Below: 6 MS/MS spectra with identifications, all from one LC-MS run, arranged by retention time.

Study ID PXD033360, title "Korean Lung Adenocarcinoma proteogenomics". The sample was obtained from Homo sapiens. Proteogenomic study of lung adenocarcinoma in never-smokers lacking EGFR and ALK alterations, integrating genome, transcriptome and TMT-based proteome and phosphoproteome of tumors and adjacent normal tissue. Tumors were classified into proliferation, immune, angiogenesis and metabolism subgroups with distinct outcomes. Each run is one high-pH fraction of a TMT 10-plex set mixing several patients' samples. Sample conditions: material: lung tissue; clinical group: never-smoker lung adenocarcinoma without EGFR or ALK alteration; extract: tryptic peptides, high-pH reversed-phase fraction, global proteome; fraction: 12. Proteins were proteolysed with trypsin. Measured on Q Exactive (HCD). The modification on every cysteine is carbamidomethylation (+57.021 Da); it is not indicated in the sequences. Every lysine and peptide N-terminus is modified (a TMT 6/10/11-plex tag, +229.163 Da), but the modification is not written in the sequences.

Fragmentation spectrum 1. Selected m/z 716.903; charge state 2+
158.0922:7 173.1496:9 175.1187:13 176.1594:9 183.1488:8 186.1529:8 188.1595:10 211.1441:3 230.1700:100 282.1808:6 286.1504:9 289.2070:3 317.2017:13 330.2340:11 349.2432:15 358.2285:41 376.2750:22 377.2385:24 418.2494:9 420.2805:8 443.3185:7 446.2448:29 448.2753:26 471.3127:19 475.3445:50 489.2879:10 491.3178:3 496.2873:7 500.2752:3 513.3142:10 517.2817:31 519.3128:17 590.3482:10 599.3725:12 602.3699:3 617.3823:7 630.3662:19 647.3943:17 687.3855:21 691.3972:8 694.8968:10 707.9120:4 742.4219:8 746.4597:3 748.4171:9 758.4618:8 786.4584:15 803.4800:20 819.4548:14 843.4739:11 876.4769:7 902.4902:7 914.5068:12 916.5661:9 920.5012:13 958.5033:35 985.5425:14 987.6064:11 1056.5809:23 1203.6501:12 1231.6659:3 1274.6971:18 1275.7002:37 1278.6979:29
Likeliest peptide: FAAATGATPIAGR [90%]
Fragment assignments:
158.0922: y1-NH3
175.1187: y1
230.1700: whole tag
282.1808: internal PIA
286.1504: y3-NH3
349.2432: a1
377.2385: b1
420.2805: a2
448.2753: b2
491.3178: a3
496.2873: y5-NH3
513.3142: y5
519.3128: b3
590.3482: b4
691.3972: b5
742.4219: y8
748.4171: b6
819.4548: b7
843.4739: y9
902.4902: b8-H2O
914.5068: y10
920.5012: b8
985.5425: y11
1056.5809: y12

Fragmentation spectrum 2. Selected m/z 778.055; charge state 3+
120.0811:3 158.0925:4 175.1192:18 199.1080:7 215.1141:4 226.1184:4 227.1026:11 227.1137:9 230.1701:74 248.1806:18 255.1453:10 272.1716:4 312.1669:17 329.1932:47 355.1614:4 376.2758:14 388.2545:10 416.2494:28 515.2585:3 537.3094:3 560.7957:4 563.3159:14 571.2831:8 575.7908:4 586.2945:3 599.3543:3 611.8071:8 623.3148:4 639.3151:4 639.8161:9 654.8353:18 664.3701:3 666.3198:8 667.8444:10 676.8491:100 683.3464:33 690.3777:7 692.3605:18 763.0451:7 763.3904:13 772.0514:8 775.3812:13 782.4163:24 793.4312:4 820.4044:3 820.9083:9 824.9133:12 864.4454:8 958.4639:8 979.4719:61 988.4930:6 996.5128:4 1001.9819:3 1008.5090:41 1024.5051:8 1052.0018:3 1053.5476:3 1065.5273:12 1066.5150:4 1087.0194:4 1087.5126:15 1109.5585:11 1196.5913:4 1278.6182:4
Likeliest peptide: WFEATDSRTPEVPAGEGPR isolated at M+1 [99%]
Protein's organism: Homo sapiens
Fragment assignments:
120.0811: imm(F)
158.0925: y1-NH3
175.1192: y1
199.1080: internal TP
226.1184: internal PAG
227.1026: internal PE
230.1701: whole tag
255.1453: y2-NH3
272.1716: y2
312.1669: y3-NH3
329.1932: y3
355.1614: internal PAGE
388.2545: a1
416.2494: b1
515.2585: y5
563.3159: b2
586.2945: y6
611.8071: b8²⁺
664.3701: a3
666.3198: y7-NH3
667.8444: y13-H2O²⁺
676.8491: y13²⁺
683.3464: y7
692.3605: b3
763.3904: b4
772.0514: precursor-NH3³⁺
775.3812: b11²⁺
782.4163: y8
820.4044: y16²⁺
820.9083: y16²⁺ M+1
824.9133: b12²⁺
864.4454: b5
958.4639: y18²⁺
979.4719: b6
1001.9819: b16²⁺
1008.5090: y10
1109.5585: y11

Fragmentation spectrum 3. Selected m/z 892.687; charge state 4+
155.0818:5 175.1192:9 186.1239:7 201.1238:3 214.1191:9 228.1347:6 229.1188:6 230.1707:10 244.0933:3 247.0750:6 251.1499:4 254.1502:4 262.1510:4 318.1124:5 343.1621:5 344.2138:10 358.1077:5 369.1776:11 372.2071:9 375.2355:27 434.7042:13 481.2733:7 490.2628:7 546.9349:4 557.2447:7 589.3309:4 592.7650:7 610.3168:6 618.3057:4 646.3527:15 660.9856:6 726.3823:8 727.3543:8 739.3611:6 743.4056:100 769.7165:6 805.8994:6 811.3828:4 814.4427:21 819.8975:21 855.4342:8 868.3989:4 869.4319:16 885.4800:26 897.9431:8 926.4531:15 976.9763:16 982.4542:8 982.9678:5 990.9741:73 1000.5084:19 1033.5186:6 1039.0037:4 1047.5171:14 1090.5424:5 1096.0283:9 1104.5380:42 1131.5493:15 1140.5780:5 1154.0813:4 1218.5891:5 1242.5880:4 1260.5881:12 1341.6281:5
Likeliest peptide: NHEEEMNALRGQVGGEINVEMDAAPGVDLSR isolated at M+1 [99%]
Protein's organism: Homo sapiens
Fragment assignments:
155.0818: internal PG
175.1192: y1
186.1239: internal NV-CO
201.1238: internal LS
214.1191: internal NV
228.1347: internal QV
229.1188: internal VE
230.1707: whole tag
244.0933: internal GGE
247.0750: internal MD
254.1502: internal PGV
262.1510: y2
318.1124: internal MDA
343.1621: internal NVE
344.2138: b1
369.1776: internal PGVD
372.2071: y7²⁺
375.2355: y3
434.7042: b5²⁺
481.2733: b2
490.2628: y4
546.9349: b12³⁺
557.2447: b7²⁺
589.3309: y5
592.7650: b8²⁺
610.3168: b3
646.3527: y6
660.9856: b16³⁺
726.3823: y7-NH3
727.3543: b10²⁺
739.3611: b4
743.4056: y7
769.7165: b19³⁺
811.3828: b12-NH3²⁺
814.4427: y8
819.8975: b12²⁺
868.3989: b5
869.4319: b13²⁺
885.4800: y9
897.9431: b14²⁺
926.4531: b15²⁺
982.4542: b16-NH3²⁺
990.9741: b16²⁺
1000.5084: y10
1039.0037: b17-NH3²⁺
1047.5171: b17²⁺
1096.0283: b18-NH3²⁺
1104.5380: b18²⁺
1131.5493: y11
1154.0813: b19²⁺
1218.5891: b20²⁺
1242.5880: y12-H2O
1260.5881: y12
1341.6281: b22²⁺

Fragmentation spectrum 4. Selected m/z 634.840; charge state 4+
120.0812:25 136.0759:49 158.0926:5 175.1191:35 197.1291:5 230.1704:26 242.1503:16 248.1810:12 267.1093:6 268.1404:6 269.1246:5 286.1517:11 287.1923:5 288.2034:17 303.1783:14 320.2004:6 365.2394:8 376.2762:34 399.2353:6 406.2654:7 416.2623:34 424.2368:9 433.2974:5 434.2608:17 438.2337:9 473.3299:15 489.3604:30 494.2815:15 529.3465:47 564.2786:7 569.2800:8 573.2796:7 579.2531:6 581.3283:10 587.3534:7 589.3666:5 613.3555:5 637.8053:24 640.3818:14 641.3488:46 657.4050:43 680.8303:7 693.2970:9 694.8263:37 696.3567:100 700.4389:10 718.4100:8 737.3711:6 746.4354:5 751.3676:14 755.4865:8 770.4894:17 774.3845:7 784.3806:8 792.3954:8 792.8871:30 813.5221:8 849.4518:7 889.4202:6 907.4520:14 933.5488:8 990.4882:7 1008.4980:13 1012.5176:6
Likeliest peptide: GFFDPNTHENLTYLQLLQR isolated at M+1 [90%]
Protein's organism: Homo sapiens
Fragment assignments:
120.0812: imm(F)
136.0759: imm(Y)
158.0926: y1-NH3
175.1191: y1
230.1704: whole tag
242.1503: internal LQ
267.1093: internal HE
286.1517: y2-NH3
287.1923: b1
303.1783: y2
399.2353: y3-NH3
406.2654: a2
416.2623: y3
434.2608: b2
529.3465: y4
564.2786: b8-H2O²⁺
573.2796: b8²⁺
579.2531: internal PNTHE
581.3283: b3
637.8053: b9²⁺
640.3818: y5-NH3
657.4050: y5
693.2970: internal PNTHEN
694.8263: b10²⁺
696.3567: b4
751.3676: b11²⁺
770.4894: y6
792.8871: b12-H2O²⁺
907.4520: b6
933.5488: y7
990.4882: b7-H2O
1008.4980: b7

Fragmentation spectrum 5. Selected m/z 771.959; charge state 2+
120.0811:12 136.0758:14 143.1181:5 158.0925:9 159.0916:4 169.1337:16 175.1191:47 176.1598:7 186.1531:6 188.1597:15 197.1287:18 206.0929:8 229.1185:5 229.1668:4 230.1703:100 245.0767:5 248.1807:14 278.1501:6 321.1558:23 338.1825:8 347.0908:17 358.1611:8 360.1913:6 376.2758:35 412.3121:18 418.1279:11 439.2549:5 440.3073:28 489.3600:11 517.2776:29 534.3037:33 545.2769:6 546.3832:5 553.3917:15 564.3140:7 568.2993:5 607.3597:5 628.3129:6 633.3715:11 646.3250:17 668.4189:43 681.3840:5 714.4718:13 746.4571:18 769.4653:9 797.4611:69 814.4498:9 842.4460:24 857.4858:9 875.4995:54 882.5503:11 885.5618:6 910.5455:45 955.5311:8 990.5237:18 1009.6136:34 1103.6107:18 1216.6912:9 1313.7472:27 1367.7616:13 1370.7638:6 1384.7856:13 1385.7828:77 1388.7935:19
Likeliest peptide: PLLDEIVPVYR [99%]
Protein's organism: Homo sapiens
Fragment assignments:
136.0758: imm(Y)
158.0925: y1-NH3
169.1337: internal VP-CO
175.1191: y1
197.1287: internal VP
229.1185: internal LD
230.1703: whole tag
245.0767: internal DE
321.1558: y2-NH3
338.1825: y2
358.1611: internal LDE
360.1913: internal PVY
412.3121: a2
439.2549: internal EIVP
440.3073: b2
517.2776: y4-NH3
534.3037: y4
553.3917: b3
633.3715: y5
668.4189: b4
746.4571: y6
769.4653: a5
797.4611: b5
857.4858: y7-H2O
875.4995: y7
882.5503: a6
910.5455: b6
990.5237: y8
1009.6136: b7
1103.6107: y9
1216.6912: y10

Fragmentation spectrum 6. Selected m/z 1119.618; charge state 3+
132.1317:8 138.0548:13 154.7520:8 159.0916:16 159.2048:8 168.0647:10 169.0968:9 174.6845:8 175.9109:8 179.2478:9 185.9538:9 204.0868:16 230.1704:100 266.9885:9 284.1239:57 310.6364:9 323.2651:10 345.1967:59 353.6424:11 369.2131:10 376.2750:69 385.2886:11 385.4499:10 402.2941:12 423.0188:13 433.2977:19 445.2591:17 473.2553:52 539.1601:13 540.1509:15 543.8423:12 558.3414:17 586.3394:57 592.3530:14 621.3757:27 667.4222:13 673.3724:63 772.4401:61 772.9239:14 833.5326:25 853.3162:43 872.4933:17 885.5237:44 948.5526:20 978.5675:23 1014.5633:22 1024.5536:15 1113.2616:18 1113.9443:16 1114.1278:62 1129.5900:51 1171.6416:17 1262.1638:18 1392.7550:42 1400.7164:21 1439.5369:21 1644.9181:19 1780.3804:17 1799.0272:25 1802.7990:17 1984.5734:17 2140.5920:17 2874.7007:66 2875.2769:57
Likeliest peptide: DQLSVLEN[Deamidated]GVDIVVGTPGRLDDLVSTGK isolated at M+1 [90%]
Protein's organism: Homo sapiens
Fragment assignments:
230.1704: whole tag
345.1967: b1
376.2750: y1
433.2977: y2
445.2591: a2
473.2553: b2
558.3414: a3
586.3394: b3
621.3757: y4
673.3724: b4
772.4401: b5
833.5326: y6
872.4933: y15²⁺
885.5237: b6
948.5526: y7
978.5675: y17²⁺
1014.5633: b7
1114.1278: y20²⁺
1129.5900: b8
1171.6416: y21²⁺
1262.1638: b22²⁺
1400.7164: b11
1644.9181: y14